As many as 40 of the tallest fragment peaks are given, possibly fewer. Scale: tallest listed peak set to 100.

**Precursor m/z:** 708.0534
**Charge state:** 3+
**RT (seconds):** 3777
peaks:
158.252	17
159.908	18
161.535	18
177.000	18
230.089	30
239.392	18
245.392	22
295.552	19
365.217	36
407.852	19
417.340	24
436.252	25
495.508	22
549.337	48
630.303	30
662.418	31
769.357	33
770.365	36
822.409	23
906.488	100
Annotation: y3 +FAK 365.217, y4 +A 436.252, y5 +I 549.337, y6 +I 662.418, y8 +DE 906.488
Shortlist:
- VLQTLTELGNFDEIIAFAK, probability 90%
Monoisotopic mass: 2121.1358 Da; Error: +1.2 ppm; Bond coverage: 5 of 18; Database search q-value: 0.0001; Protein match: Clathrin heavy chain (TGGT1_290950, A0A125YSB0); Residues: 518-536; Taxon: Toxoplasma gondii; Precursor neutral mass: 2121.138 Da; Order not fixed by the main ion series: V1-F11, D12-E13, F17-K19

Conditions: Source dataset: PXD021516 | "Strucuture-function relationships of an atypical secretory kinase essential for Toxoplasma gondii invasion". Material from Toxoplasma gondii GT1 was analysed. Digestion enzyme: trypsin. The instrument used was Q Exactive Plus.